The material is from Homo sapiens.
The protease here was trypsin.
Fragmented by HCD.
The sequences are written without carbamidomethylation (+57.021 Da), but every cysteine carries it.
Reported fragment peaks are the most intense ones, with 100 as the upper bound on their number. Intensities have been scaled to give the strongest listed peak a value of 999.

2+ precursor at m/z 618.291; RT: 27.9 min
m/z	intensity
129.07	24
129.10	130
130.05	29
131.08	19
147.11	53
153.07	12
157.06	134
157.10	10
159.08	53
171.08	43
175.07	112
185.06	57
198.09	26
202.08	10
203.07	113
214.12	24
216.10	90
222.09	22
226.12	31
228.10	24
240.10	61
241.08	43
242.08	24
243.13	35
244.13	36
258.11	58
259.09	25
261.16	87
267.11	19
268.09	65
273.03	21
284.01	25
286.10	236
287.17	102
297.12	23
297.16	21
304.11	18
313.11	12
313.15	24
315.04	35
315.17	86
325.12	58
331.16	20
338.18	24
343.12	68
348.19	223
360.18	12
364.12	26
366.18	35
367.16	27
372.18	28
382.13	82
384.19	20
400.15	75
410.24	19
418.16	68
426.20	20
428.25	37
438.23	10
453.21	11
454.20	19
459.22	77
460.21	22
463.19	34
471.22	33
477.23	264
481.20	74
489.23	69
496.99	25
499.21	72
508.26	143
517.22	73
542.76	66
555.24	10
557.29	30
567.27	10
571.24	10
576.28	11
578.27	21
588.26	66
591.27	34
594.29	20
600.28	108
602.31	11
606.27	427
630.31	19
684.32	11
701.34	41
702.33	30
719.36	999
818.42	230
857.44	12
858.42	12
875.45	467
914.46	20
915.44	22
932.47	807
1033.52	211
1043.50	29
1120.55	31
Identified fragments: 129.10 y1-H2O+, 131.08 int TG-CO, 147.11 y1+, 157.10 int GV, 159.08 int TG, 175.07 a2+, 185.06 b2-H2O+, 198.09 int TGG-H2O, 202.08 int SN, 203.07 b2+, 214.12 int GGV, 216.10 int TGG, 241.08 int EE-H2O, 243.13 int LE, 244.13 y2-NH3+, 259.09 int EE, 261.16 y2+, 286.10 b3-H2O+, 304.11 b3+, 315.17 int TGGV, 331.16 y3-NH3+, 343.12 b4-H2O+, 348.19 y3+, 360.18 y6++, 372.18 int LEE, 400.15 b5-H2O+, 418.16 b5+, 438.23 y8++, 459.22 y4-H2O+, 477.23 y4+, 499.21 b6-H2O+, 508.26 y10-H2O++, 588.26 y5-H2O+, 602.31 a7+, 606.27 y5+, 630.31 b7+, 701.34 y6-H2O+, 702.33 y6-NH3+, 719.36 y6+, 818.42 y7+, 857.44 y8-H2O+, 858.42 y8-NH3+, 875.45 y8+, 914.46 y9-H2O+, 915.44 y9-NH3+, 932.47 y9+, 1033.52 y10+, 1120.55 y11+
Plausible peptides:
  DSTGGVLEESNK, very high, 99%
PTMs: none
Calculated monoisotopic mass: 1234.5677 Da
Bond coverage: 11 of 11
Protein match: Protein-lysine methyltransferase METTL21C (METTL21C, Q5VZV1)
Observed mass: 1234.567 Da